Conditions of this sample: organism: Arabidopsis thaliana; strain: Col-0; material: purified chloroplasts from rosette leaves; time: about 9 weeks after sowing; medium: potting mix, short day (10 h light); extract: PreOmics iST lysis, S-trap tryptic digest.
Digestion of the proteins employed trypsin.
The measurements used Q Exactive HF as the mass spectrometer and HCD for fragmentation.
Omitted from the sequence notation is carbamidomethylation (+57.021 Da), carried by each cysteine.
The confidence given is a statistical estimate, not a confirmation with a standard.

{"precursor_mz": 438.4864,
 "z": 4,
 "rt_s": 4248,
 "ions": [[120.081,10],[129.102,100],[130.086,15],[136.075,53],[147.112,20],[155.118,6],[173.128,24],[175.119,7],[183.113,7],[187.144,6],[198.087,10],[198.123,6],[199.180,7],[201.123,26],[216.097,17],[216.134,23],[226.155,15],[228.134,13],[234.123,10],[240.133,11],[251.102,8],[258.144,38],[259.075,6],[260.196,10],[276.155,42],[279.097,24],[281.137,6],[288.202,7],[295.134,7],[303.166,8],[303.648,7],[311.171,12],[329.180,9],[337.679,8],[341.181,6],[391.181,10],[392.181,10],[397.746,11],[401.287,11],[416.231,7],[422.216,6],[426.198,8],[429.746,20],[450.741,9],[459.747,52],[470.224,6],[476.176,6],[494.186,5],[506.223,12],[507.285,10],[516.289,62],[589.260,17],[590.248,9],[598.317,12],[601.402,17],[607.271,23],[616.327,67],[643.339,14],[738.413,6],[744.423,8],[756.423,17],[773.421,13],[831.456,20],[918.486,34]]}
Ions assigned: 147.112 y(1) +K, 276.155 y(2) +E, 391.181 y(3) +D, 616.327 y(5) +PK, 744.423 y(6) +K, 831.456 y(7) +S, 416.231 y(7)^2+, 918.486 y(8) +S, 459.747 y(8)^2+, 516.289 y(9)^2+ +I, 279.097 b(2) +YD, 392.181 b(3) +L, 506.223 b(4) +N, 607.271 b(5) +T, 129.102 y(1)-18, 130.086 y(1)-17, 258.144 y(2)-18, 598.317 y(5)-18, 450.741 y(8)-18^2+, 507.285 y(9)-18^2+, 589.260 b(5)-18, 590.248 b(5)-17, 251.102 a(2), 173.128 internal-IS-28, 183.113 internal-IS-18, 198.087 internal-NT-18, 198.123 internal-SK-18, 201.123 internal-IS, 216.097 internal-NT, 216.134 internal-SK, 226.155 internal-KP, 228.134 internal-LN, 303.166 internal-SSK, 311.171 internal-LNT-18, 329.180 internal-LNT, 341.181 internal-PKD, 470.224 internal-PKDE, 136.075 immonium Y
Likeliest peptide: YDLNTIISSKPKDEK, probability 99%
Calculated monoisotopic mass: 1749.9149 Da; Precursor error: +0.9 ppm; Intensity explained: 78%; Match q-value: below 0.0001